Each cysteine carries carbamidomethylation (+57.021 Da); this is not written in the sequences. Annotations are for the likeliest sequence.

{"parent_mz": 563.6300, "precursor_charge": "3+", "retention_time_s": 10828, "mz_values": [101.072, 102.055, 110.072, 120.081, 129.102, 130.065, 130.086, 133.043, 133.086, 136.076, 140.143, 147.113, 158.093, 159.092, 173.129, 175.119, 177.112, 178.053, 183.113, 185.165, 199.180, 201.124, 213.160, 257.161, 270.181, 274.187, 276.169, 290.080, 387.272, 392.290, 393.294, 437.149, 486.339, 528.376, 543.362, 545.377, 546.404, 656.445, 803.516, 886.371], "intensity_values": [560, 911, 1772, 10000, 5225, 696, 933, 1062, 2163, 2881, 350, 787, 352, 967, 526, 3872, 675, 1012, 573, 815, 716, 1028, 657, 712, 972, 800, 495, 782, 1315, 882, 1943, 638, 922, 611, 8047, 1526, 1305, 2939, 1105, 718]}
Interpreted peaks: 175.119 (y1 +R) | 274.187 (y2 +V) | 387.272 (y3 +L) | 486.339 (y4 +V) | 543.362 (y5 +G) | 656.445 (y6 +I) | 803.516 (y7 +F) | 276.169 (b2 +FK) | 886.371 (b7) | 158.093 (y1-NH3) | 257.161 (y2-NH3) | 185.165 (int. VL-CO) | 213.160 (int. VL) | 270.181 (int. IGV) | 290.080 (int. CE) | 437.149 (int. FCE) | 102.055 (imm(E)) | 120.081 (imm(F)) | 133.043 (imm(C(cam)))
Match: FKSSFCEFIGVLVR
Probability: 0.90
PTMs: only the fixed ones | Precursor mass error: -4.4 ppm | Explained intensity: 58% | Observed mass: 1687.868 Da | Order not shown by the fragments: F1-K2, S3-E7

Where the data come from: This sample is of Homo sapiens origin. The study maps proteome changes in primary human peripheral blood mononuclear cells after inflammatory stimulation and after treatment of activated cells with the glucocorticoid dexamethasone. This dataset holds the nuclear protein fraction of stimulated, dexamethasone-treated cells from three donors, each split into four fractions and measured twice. The sample: material: peripheral blood mononuclear cells; treatment: inflammatory stimulation plus dexamethasone; extract: nuclear proteins; method: Q Exactive LC-MS/MS. Protease: trypsin. Precursors were fragmented using HCD.